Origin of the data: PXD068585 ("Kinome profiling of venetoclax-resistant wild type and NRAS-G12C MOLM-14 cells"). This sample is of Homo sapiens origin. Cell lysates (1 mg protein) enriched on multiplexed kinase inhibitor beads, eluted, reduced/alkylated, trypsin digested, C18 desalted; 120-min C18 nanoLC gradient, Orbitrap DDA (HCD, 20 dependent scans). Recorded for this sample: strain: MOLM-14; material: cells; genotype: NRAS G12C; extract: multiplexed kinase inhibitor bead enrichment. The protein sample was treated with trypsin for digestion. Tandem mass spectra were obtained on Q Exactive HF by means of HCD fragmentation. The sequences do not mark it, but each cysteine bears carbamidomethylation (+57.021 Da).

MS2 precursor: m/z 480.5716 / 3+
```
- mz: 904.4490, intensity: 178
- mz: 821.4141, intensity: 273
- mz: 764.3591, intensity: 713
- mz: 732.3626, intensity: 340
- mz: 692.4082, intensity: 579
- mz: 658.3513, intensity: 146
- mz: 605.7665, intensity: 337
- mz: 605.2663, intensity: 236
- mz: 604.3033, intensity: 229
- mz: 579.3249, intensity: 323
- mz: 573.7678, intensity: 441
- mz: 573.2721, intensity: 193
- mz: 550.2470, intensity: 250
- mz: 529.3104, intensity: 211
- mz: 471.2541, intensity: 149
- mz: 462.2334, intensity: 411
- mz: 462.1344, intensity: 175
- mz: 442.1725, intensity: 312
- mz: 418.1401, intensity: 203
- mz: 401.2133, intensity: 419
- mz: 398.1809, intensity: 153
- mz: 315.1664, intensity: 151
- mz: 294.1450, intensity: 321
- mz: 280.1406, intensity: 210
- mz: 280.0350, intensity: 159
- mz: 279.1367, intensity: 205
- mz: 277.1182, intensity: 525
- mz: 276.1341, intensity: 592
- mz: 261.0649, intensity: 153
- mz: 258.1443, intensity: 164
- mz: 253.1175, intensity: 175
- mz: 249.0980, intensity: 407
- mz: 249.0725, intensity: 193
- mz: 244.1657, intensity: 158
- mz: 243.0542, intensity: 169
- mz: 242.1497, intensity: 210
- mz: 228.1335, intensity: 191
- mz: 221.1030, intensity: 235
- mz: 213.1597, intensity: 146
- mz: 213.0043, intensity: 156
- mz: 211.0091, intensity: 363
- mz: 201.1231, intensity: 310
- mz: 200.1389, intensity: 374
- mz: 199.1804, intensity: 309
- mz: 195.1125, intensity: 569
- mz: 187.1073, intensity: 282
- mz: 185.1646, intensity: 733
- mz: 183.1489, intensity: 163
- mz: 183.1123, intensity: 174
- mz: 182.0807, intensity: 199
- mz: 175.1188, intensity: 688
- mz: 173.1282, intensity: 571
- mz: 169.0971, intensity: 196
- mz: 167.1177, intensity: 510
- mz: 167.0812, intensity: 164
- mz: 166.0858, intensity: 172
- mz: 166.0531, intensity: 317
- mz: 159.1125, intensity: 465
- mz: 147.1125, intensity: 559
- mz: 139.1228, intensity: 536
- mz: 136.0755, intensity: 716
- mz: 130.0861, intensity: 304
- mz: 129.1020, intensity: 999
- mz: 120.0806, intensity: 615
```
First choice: VLQMM[Oxidation]YEKPER (0.65); or VLQM[Oxidation]MYEKPER (0.35)
Ions assigned, assuming the first:
136.0755: imm. Y
175.1188: y1
185.1646: a2
213.1597: b2
401.2133: y3
529.3104: y4
550.2470: y8++
605.2663: y9-H2O++
605.7665: y9-NH3++
658.3513: y5
821.4141: y6
904.4490: y7-CH4SO